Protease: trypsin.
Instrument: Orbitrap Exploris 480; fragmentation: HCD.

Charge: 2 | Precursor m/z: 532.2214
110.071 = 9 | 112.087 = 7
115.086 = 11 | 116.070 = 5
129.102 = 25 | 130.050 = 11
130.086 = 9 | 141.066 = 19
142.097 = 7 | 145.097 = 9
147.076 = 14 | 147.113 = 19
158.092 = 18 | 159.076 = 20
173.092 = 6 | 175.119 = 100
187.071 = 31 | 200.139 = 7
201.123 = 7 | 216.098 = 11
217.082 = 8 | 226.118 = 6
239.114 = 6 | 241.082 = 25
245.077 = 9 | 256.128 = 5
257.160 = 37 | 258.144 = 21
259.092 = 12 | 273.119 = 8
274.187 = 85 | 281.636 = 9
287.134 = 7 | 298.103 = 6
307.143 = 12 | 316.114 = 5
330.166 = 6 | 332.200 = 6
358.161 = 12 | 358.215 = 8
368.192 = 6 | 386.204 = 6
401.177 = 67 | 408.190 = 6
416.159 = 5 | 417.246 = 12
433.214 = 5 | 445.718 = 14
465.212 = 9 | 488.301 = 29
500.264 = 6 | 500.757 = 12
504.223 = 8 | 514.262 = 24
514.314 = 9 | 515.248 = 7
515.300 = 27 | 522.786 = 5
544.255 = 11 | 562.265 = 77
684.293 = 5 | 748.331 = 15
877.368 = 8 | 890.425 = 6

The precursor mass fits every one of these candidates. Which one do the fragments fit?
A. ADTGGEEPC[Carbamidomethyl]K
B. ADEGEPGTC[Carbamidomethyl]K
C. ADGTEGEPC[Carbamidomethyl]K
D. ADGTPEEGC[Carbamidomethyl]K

B, i.e. ADEGEPGTC[Carbamidomethyl]K.

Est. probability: 99%
Assignments: 147.113 = y1 | 307.143 = y2 | 408.190 = y3 | 465.212 = y4 | 562.265 = y5 | 281.636 = y5 2+ | 748.331 = y7 | 877.368 = y8 | 187.071 = b2 | 316.114 = b3 | 129.102 = y1-H2O | 130.086 = y1-NH3 | 544.255 = y5-H2O | 298.103 = b3-H2O | 159.076 = a2 | 256.128 = internal PGT | 416.159 = internal PGTC[Carbamidomethyl]